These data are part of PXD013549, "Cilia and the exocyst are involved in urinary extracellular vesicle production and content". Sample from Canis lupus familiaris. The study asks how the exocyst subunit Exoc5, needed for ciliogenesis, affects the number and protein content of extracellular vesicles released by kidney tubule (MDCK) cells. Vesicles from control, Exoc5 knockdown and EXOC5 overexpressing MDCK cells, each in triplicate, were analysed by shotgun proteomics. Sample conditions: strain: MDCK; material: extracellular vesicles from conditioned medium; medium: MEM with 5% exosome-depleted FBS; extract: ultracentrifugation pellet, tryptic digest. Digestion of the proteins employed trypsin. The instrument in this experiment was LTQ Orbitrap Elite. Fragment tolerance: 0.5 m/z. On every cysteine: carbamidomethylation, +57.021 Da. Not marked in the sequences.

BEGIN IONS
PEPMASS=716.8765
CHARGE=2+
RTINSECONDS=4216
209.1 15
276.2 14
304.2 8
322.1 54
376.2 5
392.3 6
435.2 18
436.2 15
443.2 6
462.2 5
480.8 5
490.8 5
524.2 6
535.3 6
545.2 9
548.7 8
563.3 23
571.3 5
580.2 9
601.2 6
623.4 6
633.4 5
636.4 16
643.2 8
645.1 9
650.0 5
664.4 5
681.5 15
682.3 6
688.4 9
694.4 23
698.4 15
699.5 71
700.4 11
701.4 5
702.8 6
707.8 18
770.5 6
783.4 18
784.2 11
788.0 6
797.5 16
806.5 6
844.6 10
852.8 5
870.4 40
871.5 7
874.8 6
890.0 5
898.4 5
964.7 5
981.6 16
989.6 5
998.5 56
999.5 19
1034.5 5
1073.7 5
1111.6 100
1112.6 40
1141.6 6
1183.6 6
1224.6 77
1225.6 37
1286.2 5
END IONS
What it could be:
1) AHILQSFTVDSSK, 99%
PTMs: none | Theoretical neutral mass: 1431.7358 Da | Error: +1.9 ppm | Intensity explained: 59% | Cleavages seen: 9 of 12 | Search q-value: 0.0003
Peak labels: 436.2 (y4), 636.4 (y6), 783.4 (y7), 392.3 (y7^2), 870.4 (y8), 998.5 (y9), 1111.6 (y10), 1224.6 (y11), 681.5 (y12^2), 209.1 (b2), 322.1 (b3), 435.2 (b4), 563.3 (b5), 797.5 (b7), 898.4 (b8), 545.2 (b5-H2O), 633.4 (b6-NH3), 707.8 (parent-H2O^2), 784.2 (y7 isotope), 871.5 (y8 isotope), 999.5 (y9 isotope), 1225.6 (y11 isotope)